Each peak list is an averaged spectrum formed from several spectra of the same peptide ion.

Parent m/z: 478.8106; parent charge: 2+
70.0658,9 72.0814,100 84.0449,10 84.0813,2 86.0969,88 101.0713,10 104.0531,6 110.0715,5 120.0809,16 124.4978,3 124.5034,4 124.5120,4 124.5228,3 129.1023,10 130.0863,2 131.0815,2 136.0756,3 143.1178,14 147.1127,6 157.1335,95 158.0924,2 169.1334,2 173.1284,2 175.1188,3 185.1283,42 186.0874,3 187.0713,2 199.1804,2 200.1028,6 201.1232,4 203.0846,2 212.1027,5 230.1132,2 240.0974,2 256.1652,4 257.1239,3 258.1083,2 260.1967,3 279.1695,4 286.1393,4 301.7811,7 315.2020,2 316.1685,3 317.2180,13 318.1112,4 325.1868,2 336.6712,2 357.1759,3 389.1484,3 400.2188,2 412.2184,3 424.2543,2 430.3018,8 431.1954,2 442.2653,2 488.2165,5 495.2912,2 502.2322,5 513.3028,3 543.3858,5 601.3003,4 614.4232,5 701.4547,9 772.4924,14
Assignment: ALASALLGLK
Certainty: secure
Monoisotopic mass: 955.6066 Da
Intensity explained: 53%
Protein match: Tryptophan synthase beta chain (trpB, P0A879)
Protein positions: 120-129
Annotation:
147.1127: y(1)
260.1967: y(2)
317.2180: y(3)
430.3018: y(4)
543.3858: y(5)
614.4232: y(6)
701.4547: y(7)
772.4924: y(8)
185.1283: b(2)
256.1652: b(3)
129.1023: y(1)-18
130.0863: y(1)-17
325.1868: b(4)-18
157.1335: a(2)
212.1027: internal ASA-18
230.1132: internal ASA
84.0813: K-17 immonium
86.0969: L/I immonium

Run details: The sample under study is from Escherichia coli. Note that fragmentation was by HCD.